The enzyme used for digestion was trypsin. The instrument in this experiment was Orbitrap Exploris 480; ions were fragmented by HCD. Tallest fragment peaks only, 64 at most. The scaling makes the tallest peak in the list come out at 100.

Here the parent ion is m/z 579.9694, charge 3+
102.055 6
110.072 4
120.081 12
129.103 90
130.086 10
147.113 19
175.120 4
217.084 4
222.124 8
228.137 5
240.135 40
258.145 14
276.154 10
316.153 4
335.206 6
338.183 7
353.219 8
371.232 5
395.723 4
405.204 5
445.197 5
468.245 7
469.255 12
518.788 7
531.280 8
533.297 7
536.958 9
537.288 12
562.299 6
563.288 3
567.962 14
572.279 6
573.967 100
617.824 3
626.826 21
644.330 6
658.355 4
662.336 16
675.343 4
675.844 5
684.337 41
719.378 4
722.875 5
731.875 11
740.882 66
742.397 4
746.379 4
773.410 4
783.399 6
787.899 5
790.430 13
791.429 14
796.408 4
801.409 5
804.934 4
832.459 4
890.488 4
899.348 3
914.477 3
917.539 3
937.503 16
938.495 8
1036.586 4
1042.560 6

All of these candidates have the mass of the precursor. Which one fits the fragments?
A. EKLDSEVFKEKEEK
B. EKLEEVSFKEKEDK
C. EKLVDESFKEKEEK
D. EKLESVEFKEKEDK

(A)

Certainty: 0.99
Peak labels: 102.06 -> a1, 120.08 -> immonium F, 129.10 -> y1-H2O, 130.09 -> y1-NH3, 147.11 -> y1, 217.08 -> int SE, 240.14 -> b2-H2O, 258.15 -> b2, 276.15 -> y2, 316.15 -> int LDS, 353.22 -> b3-H2O, 371.23 -> b3, 395.72 -> y6²⁺, 405.20 -> y3, 445.20 -> int LDSE, 468.25 -> b4-H2O, 469.26 -> y7²⁺, 518.79 -> y8²⁺, 533.30 -> y4, 536.96 -> y13³⁺, 537.29 -> y13³⁺ M+1, 573.97 -> p-H2O³⁺, 617.82 -> y10-H2O²⁺, 626.83 -> y10²⁺, 644.33 -> y5-H2O, 658.36 -> b11-H2O²⁺, 662.34 -> y5, 675.34 -> y11-H2O²⁺, 675.84 -> y11-H2O²⁺ M+1, 684.34 -> y11²⁺, 722.88 -> b12-H2O²⁺, 731.88 -> b12²⁺, 740.88 -> y12²⁺, 773.41 -> y6-NH3, 783.40 -> b7-H2O, 790.43 -> y6, 796.41 -> b13²⁺, 801.41 -> b7, 804.93 -> y13²⁺, 937.50 -> y7, 1036.59 -> y8